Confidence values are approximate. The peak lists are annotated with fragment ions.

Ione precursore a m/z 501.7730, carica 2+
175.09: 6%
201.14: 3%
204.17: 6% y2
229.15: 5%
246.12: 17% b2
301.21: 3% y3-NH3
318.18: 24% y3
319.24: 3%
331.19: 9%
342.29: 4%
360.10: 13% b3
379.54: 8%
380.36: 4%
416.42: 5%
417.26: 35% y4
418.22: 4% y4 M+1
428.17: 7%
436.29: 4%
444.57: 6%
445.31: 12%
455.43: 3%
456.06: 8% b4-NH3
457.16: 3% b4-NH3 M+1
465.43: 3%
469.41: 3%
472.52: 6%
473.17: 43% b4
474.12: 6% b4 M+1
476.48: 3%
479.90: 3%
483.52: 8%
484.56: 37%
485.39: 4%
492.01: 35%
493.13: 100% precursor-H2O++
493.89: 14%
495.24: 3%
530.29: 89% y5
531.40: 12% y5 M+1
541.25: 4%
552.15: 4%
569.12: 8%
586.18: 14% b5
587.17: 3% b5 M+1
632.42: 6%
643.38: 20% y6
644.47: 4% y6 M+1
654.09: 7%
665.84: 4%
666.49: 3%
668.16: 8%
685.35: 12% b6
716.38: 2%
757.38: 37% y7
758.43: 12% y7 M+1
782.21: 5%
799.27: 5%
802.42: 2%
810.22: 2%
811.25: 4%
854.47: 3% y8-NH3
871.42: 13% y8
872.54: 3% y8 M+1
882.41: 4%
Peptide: MNNIIVNGK
P(correct): 99%
Monoisotopic mass: 1001.5328 Da
Mass error: -1.3 ppm
Cleavages seen: 7 of 8
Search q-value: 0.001
Source protein: non-reducing end alpha-L-arabinofuranosidase (SAMN02745229_01022, A0A1M5WEP8)
Protein positions: 1-9
Organism: Butyrivibrio fibrisolvens
Measured neutral mass: 1001.531 Da
Order not fixed by the main ion series: G8-K9

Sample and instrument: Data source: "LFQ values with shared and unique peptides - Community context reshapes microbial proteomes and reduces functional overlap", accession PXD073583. Cell pellets sonicated, proteins separated by SDS-PAGE with in-gel digestion, or S-Trap plus basic pH reversed-phase fractionation for pairwise pellets; supernatants enriched with StrataClean beads then gel. C18 nanoLC, CID data-dependent MS/MS on LTQ Orbitrap, Velos Pro or Elite. Recorded for this sample: medium: YCFA medium. Proteins were subjected to digestion with trypsin. Peptide fragmentation: CID. Fragment tolerance: 0.5 m/z.